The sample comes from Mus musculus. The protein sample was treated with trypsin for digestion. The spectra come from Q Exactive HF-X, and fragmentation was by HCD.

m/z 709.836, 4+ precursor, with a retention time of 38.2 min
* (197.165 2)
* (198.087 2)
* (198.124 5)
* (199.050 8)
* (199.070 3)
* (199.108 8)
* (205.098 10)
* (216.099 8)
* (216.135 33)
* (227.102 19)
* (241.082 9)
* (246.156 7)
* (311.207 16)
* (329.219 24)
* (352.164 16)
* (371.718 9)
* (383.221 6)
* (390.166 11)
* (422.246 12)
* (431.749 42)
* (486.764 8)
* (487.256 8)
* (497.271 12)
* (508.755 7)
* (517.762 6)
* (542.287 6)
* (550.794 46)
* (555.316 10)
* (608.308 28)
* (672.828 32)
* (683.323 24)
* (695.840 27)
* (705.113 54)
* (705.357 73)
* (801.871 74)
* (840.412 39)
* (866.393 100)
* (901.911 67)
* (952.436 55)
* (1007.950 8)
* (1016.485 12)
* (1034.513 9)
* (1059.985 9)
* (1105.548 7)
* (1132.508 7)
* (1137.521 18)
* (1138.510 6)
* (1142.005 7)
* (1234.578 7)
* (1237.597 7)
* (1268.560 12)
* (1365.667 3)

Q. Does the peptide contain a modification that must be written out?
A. No, none.

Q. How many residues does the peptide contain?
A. Length: 24 residues.

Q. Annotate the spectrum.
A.
m/z 371.718: y6 2+
m/z 422.246: y7 2+
m/z 486.764: y8 2+
m/z 550.794: y9 2+
m/z 608.308: y10 2+
m/z 672.828: y11 2+
m/z 801.871: y13 2+
m/z 866.393: y14 2+
m/z 901.911: y15 2+
m/z 952.436: y16 2+
m/z 1059.985: y18 2+
m/z 216.135: b2
m/z 329.219: b3
m/z 555.316: b5
m/z 1034.513: b9
m/z 517.762: b9 2+
m/z 1105.548: b10
m/z 542.287: y9-NH3 2+
m/z 1007.950: y17-NH3 2+
m/z 1132.508: y19-H2O 2+
m/z 198.124: b2-H2O
m/z 199.108: b2-NH3
m/z 311.207: b3-H2O
m/z 508.755: b9-H2O 2+
m/z 198.087: SQ-H2O internal
m/z 216.099: SQ internal
m/z 227.102: PE internal
m/z 390.166: PEY internal

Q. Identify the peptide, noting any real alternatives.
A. SKLPEYSQTAEEEEDQETPSRNLR
Reliability: almost certain, 99%

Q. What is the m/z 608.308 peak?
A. The ion y10 2+ accounts for m/z 608.308: the last 10 residues (DQETPSRNLR), charge 2+.

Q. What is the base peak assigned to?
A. It is y14 2+ at m/z 866.393: the last 14 residues (EEEEDQETPSRNLR), charge 2+.

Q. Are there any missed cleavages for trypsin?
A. 2 found, after K2 and R21.